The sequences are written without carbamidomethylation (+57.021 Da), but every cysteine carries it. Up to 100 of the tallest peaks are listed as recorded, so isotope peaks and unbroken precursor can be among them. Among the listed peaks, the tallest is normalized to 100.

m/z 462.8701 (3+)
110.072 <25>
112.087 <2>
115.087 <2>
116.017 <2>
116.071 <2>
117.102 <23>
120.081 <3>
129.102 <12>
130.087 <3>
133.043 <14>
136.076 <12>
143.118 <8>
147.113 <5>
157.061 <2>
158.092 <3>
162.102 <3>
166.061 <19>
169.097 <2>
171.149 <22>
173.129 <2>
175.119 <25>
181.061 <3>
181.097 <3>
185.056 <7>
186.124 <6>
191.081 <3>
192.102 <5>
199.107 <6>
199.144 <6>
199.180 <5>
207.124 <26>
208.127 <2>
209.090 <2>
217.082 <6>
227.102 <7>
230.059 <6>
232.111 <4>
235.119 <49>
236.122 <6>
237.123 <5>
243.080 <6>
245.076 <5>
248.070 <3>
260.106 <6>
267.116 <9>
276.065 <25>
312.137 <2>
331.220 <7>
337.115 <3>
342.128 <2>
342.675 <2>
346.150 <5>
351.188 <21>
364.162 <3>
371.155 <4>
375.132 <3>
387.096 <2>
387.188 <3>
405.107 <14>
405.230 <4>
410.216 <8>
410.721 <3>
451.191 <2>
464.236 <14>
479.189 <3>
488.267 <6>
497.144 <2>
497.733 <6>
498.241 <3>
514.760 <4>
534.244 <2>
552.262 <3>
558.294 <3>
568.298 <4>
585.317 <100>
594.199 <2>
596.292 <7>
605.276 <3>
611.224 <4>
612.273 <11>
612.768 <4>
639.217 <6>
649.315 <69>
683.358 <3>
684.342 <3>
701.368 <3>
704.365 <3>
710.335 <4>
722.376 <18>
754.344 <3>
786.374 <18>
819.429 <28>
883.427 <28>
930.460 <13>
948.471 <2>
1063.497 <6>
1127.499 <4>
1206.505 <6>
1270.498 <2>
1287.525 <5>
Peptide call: VCDEPHPM[+15.9949]MVR - very likely; VCDEPHPMM[+15.9949]VR - long shot
Mods: oxidation on M8
Chemical formula: C56H91N17O18S3
Intensity explained: 46%
Observed mass: 1385.588 Da
Residues whose order the peaks leave open: M9-V10
Fragment annotation for the first candidate: 175.12 -> y1 +R, 405.23 -> y3 +MV, 552.26 -> y4 +M[+15.9949], 649.32 -> y5 +P, 786.37 -> y6 +H, 883.43 -> y7 +P, 1127.50 -> y9 +DE, 1287.53 -> y10 +C, 260.11 -> b2 +VC, 375.13 -> b3 +D, 158.09 -> y1-NH3, 488.27 -> y4-CH4SO, 585.32 -> y5-CH4SO, 722.38 -> y6-CH4SO, 819.43 -> y7-CH4SO, 948.47 -> y8-CH4SO, 497.73 -> y8-H2O(2+), 1063.50 -> y9-CH4SO, 1270.50 -> y10-NH3, 232.11 -> a2, 342.13 -> int DEP, 346.15 -> int EPH-H2O, 364.16 -> int EPH, 387.10 -> int CDE-H2O, 405.11 -> int CDE, 479.19 -> int DEPH, 110.07 -> imm. H, 112.09 -> imm. R-NH3, 133.04 -> imm. C(cam)

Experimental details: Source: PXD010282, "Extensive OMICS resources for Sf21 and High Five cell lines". The study's record names Spodoptera frugiperda and Trichoplusia ni. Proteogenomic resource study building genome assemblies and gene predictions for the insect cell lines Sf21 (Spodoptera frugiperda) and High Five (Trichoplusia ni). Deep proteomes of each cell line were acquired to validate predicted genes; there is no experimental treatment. Sample conditions: strain: Sf21; material: cells; extract: tryptic peptides, high pH reversed-phase prefractionated; method: MaxQuant Andromeda peak list, HCD FTMS. The peptides come from proteins digested with trypsin. Fragment m/z values are singly charged equivalents where a charge could be assigned, and as recorded otherwise.